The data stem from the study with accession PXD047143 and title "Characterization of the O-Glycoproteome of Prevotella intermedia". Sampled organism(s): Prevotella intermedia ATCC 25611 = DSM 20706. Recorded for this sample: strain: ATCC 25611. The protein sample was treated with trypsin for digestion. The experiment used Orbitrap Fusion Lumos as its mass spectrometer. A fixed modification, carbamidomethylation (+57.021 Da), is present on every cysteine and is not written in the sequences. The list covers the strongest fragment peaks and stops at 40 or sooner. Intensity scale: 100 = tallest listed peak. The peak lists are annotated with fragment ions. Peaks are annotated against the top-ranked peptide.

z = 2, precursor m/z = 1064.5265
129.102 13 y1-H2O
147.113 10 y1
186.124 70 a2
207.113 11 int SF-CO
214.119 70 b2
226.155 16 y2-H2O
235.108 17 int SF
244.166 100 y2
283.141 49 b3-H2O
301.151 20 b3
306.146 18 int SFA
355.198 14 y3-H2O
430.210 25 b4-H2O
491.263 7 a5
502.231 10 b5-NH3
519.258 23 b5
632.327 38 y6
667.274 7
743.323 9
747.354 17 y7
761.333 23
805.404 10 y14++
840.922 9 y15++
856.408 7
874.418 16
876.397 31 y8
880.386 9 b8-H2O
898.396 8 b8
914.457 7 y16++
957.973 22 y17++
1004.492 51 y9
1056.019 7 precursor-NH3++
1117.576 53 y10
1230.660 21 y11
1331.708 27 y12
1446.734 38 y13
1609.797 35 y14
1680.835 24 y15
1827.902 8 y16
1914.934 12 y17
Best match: NVSFAYDTIIKEDGTTEPK, probability 99%
Modified residues: none
Source protein: Antibiotic ABC transporter ATP-binding protein (CTM50_09240, A0A2D3NCP8)
Location: 378-396